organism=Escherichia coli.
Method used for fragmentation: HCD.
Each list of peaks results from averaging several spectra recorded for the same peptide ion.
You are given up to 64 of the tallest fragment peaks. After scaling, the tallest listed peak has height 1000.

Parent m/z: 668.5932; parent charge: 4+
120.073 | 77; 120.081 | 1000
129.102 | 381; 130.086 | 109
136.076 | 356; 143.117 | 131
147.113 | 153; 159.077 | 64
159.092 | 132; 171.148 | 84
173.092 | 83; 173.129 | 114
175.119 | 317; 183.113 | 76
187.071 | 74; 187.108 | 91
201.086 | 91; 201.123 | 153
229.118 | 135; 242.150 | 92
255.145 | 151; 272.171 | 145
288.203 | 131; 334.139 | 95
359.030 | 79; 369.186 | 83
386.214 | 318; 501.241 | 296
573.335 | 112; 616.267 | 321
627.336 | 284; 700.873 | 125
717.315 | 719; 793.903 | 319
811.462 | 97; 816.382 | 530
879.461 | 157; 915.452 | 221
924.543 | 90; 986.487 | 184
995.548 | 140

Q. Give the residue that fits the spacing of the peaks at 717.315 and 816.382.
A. The peaks are 99.067 apart, matching valine (V) with residue mass 99.068.

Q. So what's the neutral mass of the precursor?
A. It is 2670.344 Da, since (m/z − 1.00728) × 4 gives that value.

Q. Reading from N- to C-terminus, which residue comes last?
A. Arginine [R].

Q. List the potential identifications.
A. GKRPLMGAIAEEFADVAVVTDDNPR
Certainty: confident, 99%

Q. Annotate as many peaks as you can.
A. 120.081 is immonium F; 159.077 is int AD-CO; 173.092 is int AE-CO; 173.129 is int VT-CO; 175.119 is y1; 183.113 is int VT-H2O; 187.071 is int AD; 201.086 is int AE; 201.123 is int VT; 242.150 is int GAI; 255.145 is y2-NH3; 272.171 is y2; 334.139 is int FAD; 369.186 is y3-NH3; 386.214 is y3; 501.241 is y4; 616.267 is y5; 627.336 is b12 2+; 700.873 is b13 2+; 717.315 is y6; 793.903 is b15 2+; 811.462 is b8; 816.382 is y7; 915.452 is y8; 924.543 is b9; 986.487 is y9

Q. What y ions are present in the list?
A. y1, y2, y3, y4, y5, y6, y7, y8 and y9.

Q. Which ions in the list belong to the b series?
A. b8, b9, b12, b13 and b15.